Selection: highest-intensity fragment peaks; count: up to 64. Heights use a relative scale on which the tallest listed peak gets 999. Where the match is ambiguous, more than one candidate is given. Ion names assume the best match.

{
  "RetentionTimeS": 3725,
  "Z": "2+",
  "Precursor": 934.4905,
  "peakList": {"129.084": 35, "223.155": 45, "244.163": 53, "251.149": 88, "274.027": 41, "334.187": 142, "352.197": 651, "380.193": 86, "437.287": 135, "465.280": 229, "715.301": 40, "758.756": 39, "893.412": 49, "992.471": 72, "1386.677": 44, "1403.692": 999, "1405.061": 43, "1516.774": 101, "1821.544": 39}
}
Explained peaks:
| m/z | ion |
|---|---|
| 893.412 | y7 |
| 992.471 | y8 +V |
| 1403.692 | y12 |
| 1516.774 | y13 +L |
| 352.197 | b3 +ITH |
| 465.280 | b4 +L |
| 334.187 | b3-H2O |
| 437.287 | a4 |
| 223.155 | HL-CO internal |
| 251.149 | HL internal |
Call: ITHLPTNVVVTC[+57.0215]QTER, 90%
Modified residues: carbamidomethylation on C12 | Theoretical neutral mass: 1866.9622 Da | Precursor error: +2.3 ppm | Share of listed intensity explained: 86% | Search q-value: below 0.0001 | From protein: Peptide chain release factor 2 (prfB, A0ABM5M1M1) | Residues the ladder does not order: I1-H3, P5-V8, V10-R16

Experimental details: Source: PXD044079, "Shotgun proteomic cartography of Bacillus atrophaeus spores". The sample was obtained from Bacillus atrophaeus ATCC 9372. Sample details: strain: ATCC 9372; material: spores; extract: SDS-PAGE single band, trypsin digest. The digest was prepared with trypsin. The instrument was Q Exactive HF.